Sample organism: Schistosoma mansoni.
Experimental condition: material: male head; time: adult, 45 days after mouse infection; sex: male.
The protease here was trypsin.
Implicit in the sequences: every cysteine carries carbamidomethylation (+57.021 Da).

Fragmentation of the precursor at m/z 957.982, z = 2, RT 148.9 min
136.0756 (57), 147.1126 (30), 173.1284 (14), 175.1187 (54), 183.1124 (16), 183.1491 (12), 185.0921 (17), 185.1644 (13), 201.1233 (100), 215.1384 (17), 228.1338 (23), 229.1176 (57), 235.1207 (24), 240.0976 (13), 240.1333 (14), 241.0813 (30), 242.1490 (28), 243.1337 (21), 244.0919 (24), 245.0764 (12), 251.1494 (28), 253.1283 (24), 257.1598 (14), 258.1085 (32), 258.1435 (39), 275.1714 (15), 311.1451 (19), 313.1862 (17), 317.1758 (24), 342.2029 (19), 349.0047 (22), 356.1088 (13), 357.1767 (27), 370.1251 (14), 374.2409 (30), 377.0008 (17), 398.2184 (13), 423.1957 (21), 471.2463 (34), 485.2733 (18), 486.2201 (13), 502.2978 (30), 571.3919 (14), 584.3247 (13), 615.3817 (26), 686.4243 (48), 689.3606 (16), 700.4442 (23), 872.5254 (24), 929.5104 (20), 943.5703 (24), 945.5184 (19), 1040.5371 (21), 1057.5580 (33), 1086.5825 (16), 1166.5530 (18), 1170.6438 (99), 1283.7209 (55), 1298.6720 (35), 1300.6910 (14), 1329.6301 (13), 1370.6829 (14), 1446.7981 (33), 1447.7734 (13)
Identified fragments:
y1	147.1126
a2	201.1233
b2	229.1176
y2-H2O	257.1598
y2-NH3	258.1435
y2	275.1714
internal ALQ	313.1862
b3	357.1767
y3	374.2409
y4-NH3	485.2733
b4	486.2201
y4	502.2978
y5	615.3817
y6	686.4243
y8	872.5254
y9	943.5703
Putative peptide: DIQEEEDLASVALQVQK [99%]
PTMs: none | Elemental formula: C81H135N21O32 | Bond coverage: 11 of 16 | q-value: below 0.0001 | From protein: Putative pur-alpha (G4VH00) | Species: Schistosoma mansoni | Precursor neutral mass: 1913.949 Da